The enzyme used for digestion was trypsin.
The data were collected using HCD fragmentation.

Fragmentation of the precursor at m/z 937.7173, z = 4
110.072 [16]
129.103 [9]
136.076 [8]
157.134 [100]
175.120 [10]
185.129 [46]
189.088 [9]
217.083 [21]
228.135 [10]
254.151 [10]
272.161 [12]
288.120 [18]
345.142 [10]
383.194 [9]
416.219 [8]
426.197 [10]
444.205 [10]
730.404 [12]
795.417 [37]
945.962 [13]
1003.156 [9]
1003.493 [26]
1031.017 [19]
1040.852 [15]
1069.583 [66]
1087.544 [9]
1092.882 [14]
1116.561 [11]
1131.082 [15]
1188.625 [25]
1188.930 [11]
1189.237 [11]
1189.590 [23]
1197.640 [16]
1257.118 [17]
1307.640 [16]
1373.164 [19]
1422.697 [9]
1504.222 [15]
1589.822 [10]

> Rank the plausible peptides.
  ALSEAGVIYVMTHDSIGLGEDGPTHQPIEHLASFR (confident)

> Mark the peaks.
* 110.072 = H immonium
* 136.076 = Y immonium
* 157.134 = a2
* 175.120 = y1
* 185.129 = b2
* 189.088 = internal SE-CO
* 217.083 = internal SE
* 228.135 = internal AGV
* 254.151 = b3-H2O
* 272.161 = b3
* 288.120 = internal SEA
* 345.142 = internal SEAG
* 383.194 = b4-H2O
* 730.404 = y6
* 795.417 = y14(2+)
* 945.962 = y17(2+)
* 1003.156 = y27(3+)
* 1003.493 = y27(3+) isotope
* 1031.017 = y19(2+)
* 1040.852 = y28(3+)
* 1069.583 = y9
* 1092.882 = y30(3+)
* 1116.561 = y31(3+)
* 1131.082 = y21(2+)
* 1197.640 = y10
* 1257.118 = y23(2+)
* 1307.640 = y24(2+)
* 1373.164 = y25(2+)
* 1422.697 = y26(2+)
* 1504.222 = y27(2+)
* 1589.822 = y14